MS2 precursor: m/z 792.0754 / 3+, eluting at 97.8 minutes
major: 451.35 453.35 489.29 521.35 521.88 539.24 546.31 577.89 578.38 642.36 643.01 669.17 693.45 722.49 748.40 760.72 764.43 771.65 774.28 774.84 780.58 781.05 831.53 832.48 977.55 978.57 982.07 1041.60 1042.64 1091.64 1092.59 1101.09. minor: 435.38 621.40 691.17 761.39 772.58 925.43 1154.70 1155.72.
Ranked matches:
- (+304.21)-YDFTPLIENPSATGEFLR - 90%
Modifications: a TMTpro tag on the N-terminus | Chemical formula: C103[13C]7H165N23[15N]2O33 | Mass error: -5.6 ppm | Cleavages seen: 8 of 17 | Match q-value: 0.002 | Source protein: NFX1-type zinc finger-containing protein 1 (ZNFX1, Q9P2E3) | Species: Homo sapiens | Order taken from the database: Y1-T4, P5-L6, P10-A12, G14-E15, F16-R18
Peaks accounted for: y9 at 977.55; b4 at 831.53; y9 iso1 at 978.57; b4 iso1 at 832.48; y10 at 1091.64; b6 at 1041.60; y6 at 722.49; y10^2 at 546.31; b6^2 at 521.35; y10 iso1 at 1092.59; b6 iso1 at 1042.64; y9^2 at 489.29; y5 at 621.40; b7 at 1154.70; y3 at 435.38

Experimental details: Source species: Homo sapiens. Recorded for this sample: material: cultured cells; extract: OOPS interface (RNA-bound proteins); mixed conditions: mesothelioma patient-derived cell lines 7T, 8T, 13T and healthy primary control cells. The digesting enzyme was trypsin. Spectra from Orbitrap Fusion Lumos, fragmentation method CID. Fragment masses are of low resolution, good to about 0.5 m/z.